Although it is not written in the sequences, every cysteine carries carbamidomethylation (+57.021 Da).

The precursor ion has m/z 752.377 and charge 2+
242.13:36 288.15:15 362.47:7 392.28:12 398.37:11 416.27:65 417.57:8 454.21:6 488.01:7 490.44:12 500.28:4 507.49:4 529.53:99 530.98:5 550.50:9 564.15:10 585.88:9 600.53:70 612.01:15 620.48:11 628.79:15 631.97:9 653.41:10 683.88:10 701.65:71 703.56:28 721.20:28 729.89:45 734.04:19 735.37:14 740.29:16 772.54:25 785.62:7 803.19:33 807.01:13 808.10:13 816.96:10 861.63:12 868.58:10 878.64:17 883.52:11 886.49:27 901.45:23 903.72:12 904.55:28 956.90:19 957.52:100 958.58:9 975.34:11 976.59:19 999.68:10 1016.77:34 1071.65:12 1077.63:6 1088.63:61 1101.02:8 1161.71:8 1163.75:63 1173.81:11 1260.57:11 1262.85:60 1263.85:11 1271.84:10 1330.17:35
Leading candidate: [+26.0157]-SQVM[+15.9949]DEATALQLR
Confidence in the match: 55%
Other candidates: other [45%]
Neutral mass: 1502.739 Da
What each peak is:
m/z 242.13: b2
m/z 288.15: y2
m/z 398.37: y3-H2O
m/z 416.27: y3
m/z 529.53: y4
m/z 600.53: y5
m/z 631.97: y11(2+)
m/z 701.65: y6
m/z 772.54: y7
m/z 785.62: b7-H2O
m/z 886.49: b8-H2O
m/z 901.45: y8
m/z 904.55: b8
m/z 957.52: b9-H2O
m/z 958.58: b9-H2O 13C
m/z 999.68: y9-NH3
m/z 1016.77: y9
m/z 1071.65: b10-NH3
m/z 1088.63: b10
m/z 1163.75: y10
m/z 1262.85: y11
m/z 1263.85: y11 13C

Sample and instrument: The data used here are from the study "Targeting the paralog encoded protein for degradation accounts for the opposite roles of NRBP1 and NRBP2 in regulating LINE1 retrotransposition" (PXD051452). Organism(s): Homo sapiens. CHAPS lysis, anti-NRBP1/2 or IgG immunoprecipitation on Protein G Dynabeads, 4–12% Bis-Tris gel, in-gel trypsin digestion; nanoLC C18 on LTQ Orbitrap XL (TOP5) or Orbitrap Elite (TOP25), data-dependent acquisition. The sample: strain: MCF-7; material: cells; extract: immunoprecipitate, in-gel trypsin digest. Proteins were subjected to digestion with trypsin. Fragment tolerance: 0.5 m/z.